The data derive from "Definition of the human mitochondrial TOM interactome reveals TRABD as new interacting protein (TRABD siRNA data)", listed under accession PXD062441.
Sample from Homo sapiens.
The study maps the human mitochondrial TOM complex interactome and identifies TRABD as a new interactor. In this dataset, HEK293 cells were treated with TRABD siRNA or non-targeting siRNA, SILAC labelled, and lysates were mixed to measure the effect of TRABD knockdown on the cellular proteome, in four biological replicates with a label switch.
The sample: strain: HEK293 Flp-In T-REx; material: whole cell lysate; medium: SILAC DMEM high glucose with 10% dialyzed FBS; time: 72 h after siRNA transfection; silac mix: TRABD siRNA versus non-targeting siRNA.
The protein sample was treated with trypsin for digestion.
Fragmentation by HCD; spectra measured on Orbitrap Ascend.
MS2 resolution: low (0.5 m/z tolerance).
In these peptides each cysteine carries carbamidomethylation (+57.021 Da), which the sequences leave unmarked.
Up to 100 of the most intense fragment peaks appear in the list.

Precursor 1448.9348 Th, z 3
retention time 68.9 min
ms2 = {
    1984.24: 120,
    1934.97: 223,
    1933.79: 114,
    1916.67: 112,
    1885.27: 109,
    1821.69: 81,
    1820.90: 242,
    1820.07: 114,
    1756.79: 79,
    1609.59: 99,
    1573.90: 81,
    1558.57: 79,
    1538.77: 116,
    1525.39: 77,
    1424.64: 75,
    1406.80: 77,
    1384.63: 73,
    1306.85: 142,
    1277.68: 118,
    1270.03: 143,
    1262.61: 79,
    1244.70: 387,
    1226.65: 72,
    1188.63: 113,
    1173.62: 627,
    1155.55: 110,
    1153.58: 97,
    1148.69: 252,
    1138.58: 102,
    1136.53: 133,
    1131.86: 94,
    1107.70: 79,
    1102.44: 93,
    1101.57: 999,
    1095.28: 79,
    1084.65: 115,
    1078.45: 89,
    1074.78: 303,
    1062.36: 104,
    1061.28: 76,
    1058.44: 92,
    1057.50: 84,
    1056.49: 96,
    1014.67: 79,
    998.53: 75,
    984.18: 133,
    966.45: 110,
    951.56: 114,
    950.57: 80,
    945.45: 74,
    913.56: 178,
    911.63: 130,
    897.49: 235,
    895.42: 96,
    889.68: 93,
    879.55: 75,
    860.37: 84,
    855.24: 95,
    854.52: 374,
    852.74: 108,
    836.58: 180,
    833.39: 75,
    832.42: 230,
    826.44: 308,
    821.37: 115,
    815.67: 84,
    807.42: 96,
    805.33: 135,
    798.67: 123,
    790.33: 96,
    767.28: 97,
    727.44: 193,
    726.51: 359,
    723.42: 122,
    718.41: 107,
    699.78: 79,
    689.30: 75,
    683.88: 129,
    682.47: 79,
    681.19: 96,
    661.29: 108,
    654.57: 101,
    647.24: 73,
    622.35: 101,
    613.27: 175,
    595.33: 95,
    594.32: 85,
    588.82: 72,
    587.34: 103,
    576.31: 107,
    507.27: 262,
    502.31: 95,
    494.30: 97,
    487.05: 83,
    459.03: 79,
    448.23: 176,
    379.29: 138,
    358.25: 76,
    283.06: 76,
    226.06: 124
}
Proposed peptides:
  TCNCETEDYGEK(+8.01)FDENDVITCFANFESDEVELSYAK(+8.01) [99%]
PTMs: a heavy SILAC label on K12 and a heavy SILAC label on K36 | Mass error: -2.9 ppm | Bond coverage: 12 of 35 | Source protein: Heterogeneous nuclear ribonucleoprotein U (HNRNPU, Q00839) | Neutral mass: 4343.783 Da | Stretches of unproven order: T1-E7, D8-G10, E11-T20, D28-V30, E31-Y34, A35-K36
Fragment matches: y2 = 226.06, b3-H2O = 358.25, b5-H2O = 647.24, y6 = 718.41, y14++ = 805.33, b7 = 895.42, b17++ or y27+++ = 1058.44, y9 = 1061.28, y10 = 1148.69, b19-H2O++ or b9-H2O = 1155.55, y11 = 1277.68, y12-H2O = 1406.80, y12 = 1424.64, y13 = 1538.77, y26++ = 1558.57, y14 = 1609.59, y15 = 1756.79, y16 = 1916.67